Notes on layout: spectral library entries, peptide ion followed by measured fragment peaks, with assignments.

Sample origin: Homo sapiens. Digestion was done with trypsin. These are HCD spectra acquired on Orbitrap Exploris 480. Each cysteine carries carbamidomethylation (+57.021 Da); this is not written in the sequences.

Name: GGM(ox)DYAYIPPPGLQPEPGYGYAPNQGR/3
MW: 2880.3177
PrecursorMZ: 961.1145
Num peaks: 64
123.64 2
126.06 3
133.10 2
136.05 2
136.08 3 imm Y
157.13 2
163.19 2
175.12 2 y1
191.09 2
199.11 2
206.98 2
211.26 2
227.10 3
227.29 7
227.30 73
288.51 2
377.11 3 b4
453.44 2
462.27 4 int(PPPGL)
493.28 3 int(PPGLQ)
540.18 3 b5
571.30 6 y5
580.51 2
590.28 20 y11^2
590.33 12 int(PPPGLQ)
593.20 3 b6-18
611.21 4 b6
642.33 3 y6
679.28 5
703.30 2
703.33 7 y13^2
705.70 2
710.28 3 b7-64
741.33 2
741.95 2
756.27 3 b7-18
758.35 2 y14-18^2
767.86 2
774.28 11 b7
816.43 6
817.43 8
823.36 2 b8-64
842.34 2
859.37 4 a8
862.42 7 y8
869.35 7 b8-18
887.36 16 b8
900.94 3 y17^2
901.44 8
949.46 13 y18^2
949.96 24 y18^2 isotope
984.41 2 b9
988.99 3 y19-18^2
989.98 4
997.99 67 y19^2
998.06 3
998.44 2
998.49 100 y19^2 isotope
1055.03 3
1130.08 2
1134.56 2
1157.56 2
1158.69 2
1179.56 16 y11
Estimated probability: 99%

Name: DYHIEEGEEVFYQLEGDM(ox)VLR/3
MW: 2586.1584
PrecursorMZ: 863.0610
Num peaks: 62
120.08 62 imm F
129.10 7
130.05 6
136.08 76 imm Y
147.11 8
150.12 6
159.09 7
175.12 11 y1
181.10 7
187.07 8 int(EG)
190.05 7
195.85 5
199.50 7
199.90 6
201.12 11
212.10 6
215.14 6
227.29 100
227.30 44
283.14 15 int(FY-28)
288.20 12 y2
292.13 22 int(YQ)
311.14 7 int(FY)
317.58 6
344.50 6
365.32 5
416.16 12 b3
434.29 6
439.20 7 int(FYQ)
467.46 6
529.77 7 y9-18^2
534.31 8 y4
551.72 14 b9^2
558.52 6
576.25 12
587.26 7
601.25 13 b10^2
603.28 6
628.31 6
642.36 18 y6-64
649.33 7 y5
706.36 43 y6
763.75 8
771.40 18 y7-64
787.33 7 b6
787.53 8
835.40 54 y7
835.64 9
842.53 6
856.65 6
868.45 11
884.48 13 y8-64
948.48 35 y8
973.39 15 b8
995.26 6
1059.03 6
1059.52 9 y9-17
1076.54 31 y9
1102.43 60 b9
1132.25 6
1136.09 6
1175.61 8 y10-64
Estimated probability: 99%